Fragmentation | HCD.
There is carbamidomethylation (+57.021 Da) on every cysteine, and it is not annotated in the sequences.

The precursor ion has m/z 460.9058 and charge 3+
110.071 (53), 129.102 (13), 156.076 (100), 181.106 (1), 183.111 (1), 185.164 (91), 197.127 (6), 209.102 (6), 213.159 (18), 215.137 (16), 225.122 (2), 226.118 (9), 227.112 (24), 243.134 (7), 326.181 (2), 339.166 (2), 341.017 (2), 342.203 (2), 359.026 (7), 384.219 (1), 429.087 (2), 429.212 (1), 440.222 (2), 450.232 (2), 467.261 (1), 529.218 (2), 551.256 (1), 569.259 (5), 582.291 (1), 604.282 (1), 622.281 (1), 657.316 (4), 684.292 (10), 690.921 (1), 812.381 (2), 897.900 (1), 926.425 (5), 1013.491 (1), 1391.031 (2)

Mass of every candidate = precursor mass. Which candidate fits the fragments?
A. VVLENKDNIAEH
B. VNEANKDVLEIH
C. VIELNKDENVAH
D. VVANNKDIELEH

C, VIELNKDENVAH.

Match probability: 99%
Annotated peaks:
mz,ion
156.08,y1 +H
227.11,y2 +A
326.18,y3 +V
440.22,y4 +N
569.26,y5 +E
684.29,y6 +D
812.38,y7 +K
926.43,y8 +N
213.16,b2 +VI
342.20,b3 +E
209.10,y2-H2O
551.26,y5-H2O
185.16,a2
215.14,IE-CO internal
225.12,IE-H2O internal
243.13,IE internal
110.07,imm(H)